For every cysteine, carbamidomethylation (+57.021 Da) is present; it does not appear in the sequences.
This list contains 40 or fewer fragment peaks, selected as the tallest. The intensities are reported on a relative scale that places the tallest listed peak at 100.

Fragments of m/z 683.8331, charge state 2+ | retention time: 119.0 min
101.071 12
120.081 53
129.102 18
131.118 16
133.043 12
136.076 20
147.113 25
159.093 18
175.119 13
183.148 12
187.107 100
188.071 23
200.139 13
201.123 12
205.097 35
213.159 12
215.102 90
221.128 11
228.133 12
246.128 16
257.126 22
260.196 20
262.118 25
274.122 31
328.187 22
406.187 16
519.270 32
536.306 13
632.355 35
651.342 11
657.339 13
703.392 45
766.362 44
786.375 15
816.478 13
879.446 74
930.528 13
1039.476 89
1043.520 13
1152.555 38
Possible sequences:
  DVLCLDDFEIK (very strong)
Mods: only the fixed ones | Molecular formula: C60H95N13O21S | Precursor error: +2.2 ppm | Share of listed intensity explained: 59% | Bonds covered: 7 of 10 | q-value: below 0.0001 | Order taken from the database: D1-V2, F8-E9
Peak assignments: imm F = 120.08, y1-H2O = 129.10, imm C(cam) = 133.04, y1 = 147.11, a2 = 187.11, internal VL = 213.16, b2 = 215.10, internal LC-CO = 246.13, y2 = 260.20, internal LC = 274.12, b3 = 328.19, y4 = 536.31, y6 = 766.36, y7 = 879.45, y8 = 1039.48, y9 = 1152.56

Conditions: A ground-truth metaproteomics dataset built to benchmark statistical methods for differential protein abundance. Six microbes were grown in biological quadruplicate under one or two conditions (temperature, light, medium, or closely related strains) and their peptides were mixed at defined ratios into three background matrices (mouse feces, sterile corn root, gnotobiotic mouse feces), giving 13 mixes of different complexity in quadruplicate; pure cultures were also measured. Peptides were produced with trypsin as the protease. Recorded with HCD fragmentation (instrument: Orbitrap Exploris 480).